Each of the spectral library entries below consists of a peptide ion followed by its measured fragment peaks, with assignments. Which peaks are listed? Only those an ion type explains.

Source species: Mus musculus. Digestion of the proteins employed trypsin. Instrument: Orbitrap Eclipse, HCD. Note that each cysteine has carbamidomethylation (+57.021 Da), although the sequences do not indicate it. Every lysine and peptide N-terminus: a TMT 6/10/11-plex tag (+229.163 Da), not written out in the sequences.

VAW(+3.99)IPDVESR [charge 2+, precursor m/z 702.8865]
[230.1699,100] [whole tag]
[590.3488,26] [b3]
[490.2605,22] [y4]
[175.1188,21] [y1]
[262.1507,20] [y2]
[329.2381,14] [b1]
[301.2434,13] [a1]
[1076.5317,10] [y9]
[159.0916,7] [immonium W]
[158.0923,6] [y1-NH3]
[988.4684,6] [y8-NH3]
[915.5103,6] [b6]
[400.2752,6] [b2]
[245.1243,5] [y2-NH3]
ID confidence: very likely, 90%

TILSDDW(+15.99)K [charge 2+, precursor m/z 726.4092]
[230.1699,100] [whole tag]
[331.2177,38] [b1]
[578.3497,29] [y2]
[376.2756,24] [y1]
[444.3016,24] [b2]
[303.2227,15] [a1]
[557.3857,11] [b3]
[874.4708,11] [b6]
[416.3066,9] [a2]
[759.4444,9] [b5]
[693.3763,9] [y3]
[895.4344,7] [y5]
[1008.5190,5] [y6]
[644.4171,4] [b4]
ID confidence: very likely, 90%